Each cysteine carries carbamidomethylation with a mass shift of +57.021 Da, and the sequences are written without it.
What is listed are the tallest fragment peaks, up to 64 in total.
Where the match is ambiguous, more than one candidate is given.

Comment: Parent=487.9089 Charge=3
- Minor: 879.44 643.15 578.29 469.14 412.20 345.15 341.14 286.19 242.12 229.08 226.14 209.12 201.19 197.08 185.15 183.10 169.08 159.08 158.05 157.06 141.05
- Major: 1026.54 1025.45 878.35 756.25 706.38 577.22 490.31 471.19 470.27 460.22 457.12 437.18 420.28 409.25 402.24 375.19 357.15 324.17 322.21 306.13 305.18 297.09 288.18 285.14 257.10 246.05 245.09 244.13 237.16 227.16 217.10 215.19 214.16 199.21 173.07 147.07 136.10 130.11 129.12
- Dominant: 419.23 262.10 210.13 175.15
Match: LSVHFGDESAPFR
Certainty: 0.99
Modifications: none
Formula: C66H96N18O20
Mass error: +0.0 ppm
Share of listed intensity explained: 41%
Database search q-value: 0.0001
Protein: Dipeptide transport ATP-binding protein DppD (dppD, P0AAG1)
Location: 9-21
Organism: Escherichia coli
Observed mass: 1460.705 Da
Fragment annotation:
y1-H2O	157.06
a2	173.07
y1	175.15
b2-H2O	183.10
b2	201.19
y3²⁺	210.13
y2-NH3	305.18
y2	322.21
y3-NH3 or y7-H2O²⁺	402.24
a4	409.25
y3	419.23
y3 M+1	420.28
b4	437.18
y4	490.31
y5	577.22
y6	706.38
y8	878.35
y8 M+1	879.44
y9	1025.45
y9 M+1	1026.54

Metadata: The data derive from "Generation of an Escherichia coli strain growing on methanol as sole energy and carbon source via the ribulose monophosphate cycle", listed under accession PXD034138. Sample origin: Escherichia coli. The study compares the proteome of an ancestral methanol-dependent Escherichia coli strain (BW25113 ΔfrmA ΔtpiA expressing mdh, hps and phi) grown on methanol plus pyruvate with that of an evolved synthetic methylotroph grown on methanol alone. Five biological replicate cultures per strain were harvested at mid-exponential phase and analysed by label-free proteomics. Proteins were proteolysed with trypsin. The experiment used Orbitrap Fusion Lumos as its mass spectrometer. Expect fragment mass errors of up to 0.5 m/z.